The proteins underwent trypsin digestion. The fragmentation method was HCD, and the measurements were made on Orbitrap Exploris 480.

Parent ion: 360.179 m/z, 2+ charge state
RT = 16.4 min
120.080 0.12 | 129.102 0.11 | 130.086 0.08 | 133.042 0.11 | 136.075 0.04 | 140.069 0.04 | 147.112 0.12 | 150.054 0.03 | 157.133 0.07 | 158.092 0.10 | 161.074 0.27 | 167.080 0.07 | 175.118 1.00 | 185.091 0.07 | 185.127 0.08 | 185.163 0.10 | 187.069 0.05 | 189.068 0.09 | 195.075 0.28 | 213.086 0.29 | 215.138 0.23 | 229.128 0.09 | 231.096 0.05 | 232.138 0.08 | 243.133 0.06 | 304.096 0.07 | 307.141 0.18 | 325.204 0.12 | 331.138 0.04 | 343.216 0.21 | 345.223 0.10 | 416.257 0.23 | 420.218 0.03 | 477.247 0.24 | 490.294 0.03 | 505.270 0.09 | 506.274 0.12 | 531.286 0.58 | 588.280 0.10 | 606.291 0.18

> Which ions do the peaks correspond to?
{"175.12": "y_1 +R", "232.14": "y_2 +G", "345.22": "y_3 +I", "416.26": "y_4 +A", "531.29": "y_5 +D", "189.07": "b_2 +GM", "304.10": "b_3 +D", "158.09": "y_1-NH3", "161.07": "a_2", "157.13": "int AI-CO", "185.13": "int AI", "187.07": "int DA"}

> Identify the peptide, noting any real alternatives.
GMDAIGR
Confidence: very high

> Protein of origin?
Probable UDP-N-acetylglucosamine pyrophosphorylase (C36A4.4, Q18493), residues 93 to 99.